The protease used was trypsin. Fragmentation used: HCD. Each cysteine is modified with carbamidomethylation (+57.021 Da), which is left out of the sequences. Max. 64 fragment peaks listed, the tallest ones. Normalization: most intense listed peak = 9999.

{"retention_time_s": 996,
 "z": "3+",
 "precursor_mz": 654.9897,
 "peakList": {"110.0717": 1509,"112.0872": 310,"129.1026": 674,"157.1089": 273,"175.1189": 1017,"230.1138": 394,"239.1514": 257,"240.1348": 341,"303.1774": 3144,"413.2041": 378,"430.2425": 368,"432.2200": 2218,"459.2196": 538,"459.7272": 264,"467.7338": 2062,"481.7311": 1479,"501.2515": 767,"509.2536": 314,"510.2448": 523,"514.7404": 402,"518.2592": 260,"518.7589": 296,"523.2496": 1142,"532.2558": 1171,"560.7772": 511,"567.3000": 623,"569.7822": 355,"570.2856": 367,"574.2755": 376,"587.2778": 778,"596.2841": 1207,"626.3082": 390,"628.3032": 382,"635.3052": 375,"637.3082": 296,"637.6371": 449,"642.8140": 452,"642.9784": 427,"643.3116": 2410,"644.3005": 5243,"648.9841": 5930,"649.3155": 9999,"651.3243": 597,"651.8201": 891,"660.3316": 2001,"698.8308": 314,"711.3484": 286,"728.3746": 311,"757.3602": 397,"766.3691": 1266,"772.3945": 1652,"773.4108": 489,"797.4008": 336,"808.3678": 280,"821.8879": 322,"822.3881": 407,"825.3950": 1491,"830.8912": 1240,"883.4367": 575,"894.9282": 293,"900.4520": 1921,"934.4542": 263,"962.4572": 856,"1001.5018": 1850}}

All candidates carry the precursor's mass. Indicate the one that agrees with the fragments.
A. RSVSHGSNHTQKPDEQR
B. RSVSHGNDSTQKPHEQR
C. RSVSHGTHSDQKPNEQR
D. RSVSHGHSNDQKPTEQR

Answer A: RSVSHGSNHTQKPDEQR. Matching the b and y ions to the spectrum gives 23 for A, 10 for B, 10 for C and 13 for D.

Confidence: 0.99
Ions assigned: 175.12 = y1, 303.18 = y2, 432.22 = y3, 644.30 = y5, 772.39 = y6, 900.45 = y7, 1001.50 = y8, 501.25 = y8++, 569.78 = y9++, 698.83 = y12++, 430.24 = b4, 567.30 = b5, 711.35 = b7, 825.40 = b8, 413.20 = b8++, 962.46 = b9, 481.73 = b9++, 532.26 = b10++, 596.28 = b11++, 660.33 = b12++, 766.37 = b14++, 830.89 = b15++, 894.93 = b16++, 157.11 = y1-H2O, 560.78 = y9-H2O++, 808.37 = b8-NH3, 523.25 = b10-H2O++, 587.28 = b11-H2O++, 651.32 = b12-H2O++, 651.82 = b12-NH3++, 757.36 = b14-H2O++, 821.89 = b15-H2O++, 797.40 = a8, 934.45 = a9, 648.98 = p-H2O+++, 649.32 = p-NH3+++, 230.11 = internal TQ, 110.07 = imm H, 112.09 = imm R-NH3, 570.29 = y9++ isotope, 822.39 = b15-H2O++ isotope